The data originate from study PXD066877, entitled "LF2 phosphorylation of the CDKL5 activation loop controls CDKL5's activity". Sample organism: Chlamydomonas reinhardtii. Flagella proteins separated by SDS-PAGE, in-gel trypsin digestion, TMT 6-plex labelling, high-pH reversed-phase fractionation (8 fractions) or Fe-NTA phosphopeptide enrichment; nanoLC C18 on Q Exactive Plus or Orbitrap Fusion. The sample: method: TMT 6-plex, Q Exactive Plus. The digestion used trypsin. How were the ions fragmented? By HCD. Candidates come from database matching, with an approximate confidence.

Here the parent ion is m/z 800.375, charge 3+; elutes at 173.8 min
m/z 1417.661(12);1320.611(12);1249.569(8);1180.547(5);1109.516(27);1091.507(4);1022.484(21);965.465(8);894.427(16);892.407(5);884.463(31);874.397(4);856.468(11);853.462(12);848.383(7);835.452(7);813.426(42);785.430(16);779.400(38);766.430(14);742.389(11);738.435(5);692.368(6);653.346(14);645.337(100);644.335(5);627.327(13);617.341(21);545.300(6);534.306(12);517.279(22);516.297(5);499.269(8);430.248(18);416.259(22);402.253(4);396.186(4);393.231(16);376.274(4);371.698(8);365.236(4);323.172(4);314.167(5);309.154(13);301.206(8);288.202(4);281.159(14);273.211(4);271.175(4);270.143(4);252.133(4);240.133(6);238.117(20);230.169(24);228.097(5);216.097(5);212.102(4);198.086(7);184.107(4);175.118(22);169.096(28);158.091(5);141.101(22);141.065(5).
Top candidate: (tmt)-AESQPAAPAS(ph)ASGADSFEGAIR, confident
Modifications: a TMT 6/10/11-plex tag on the N-terminus and phosphorylation on S10
Elemental formula: C95[13C]4H157N27[15N]O39P
Theoretical neutral mass: 2398.1005 Da
Share of listed intensity explained: 75%
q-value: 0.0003
Measured neutral mass: 2398.103 Da
Order taken from the database: P8-S10, G19-A20
Identified fragments:
ion	m/z
internal-PA-CO	141.101
y1-NH3	158.091
internal-PA	169.096
y1	175.118
internal-SQ-H2O	198.086
internal-SQ	216.097
tag ion	230.169
internal-PAA	240.133
y2-NH3	271.175
a1	273.211
y2	288.202
b1	301.206
a2	402.253
y4	416.259
b2	430.248
b3-H2O	499.269
b3	517.279
y5	545.300
a4	617.341
b4-H2O	627.327
b4	645.337
y6	692.368
b5	742.389
y7	779.400
a6	785.430
b6	813.426
a7	856.468
b7	884.463
y8	894.427
y9	965.465
y10	1022.484
y11-H2O	1091.507
y11	1109.516
y12	1180.547
y13-H3PO4	1249.569
y14-H3PO4	1320.611
y15-H3PO4	1417.661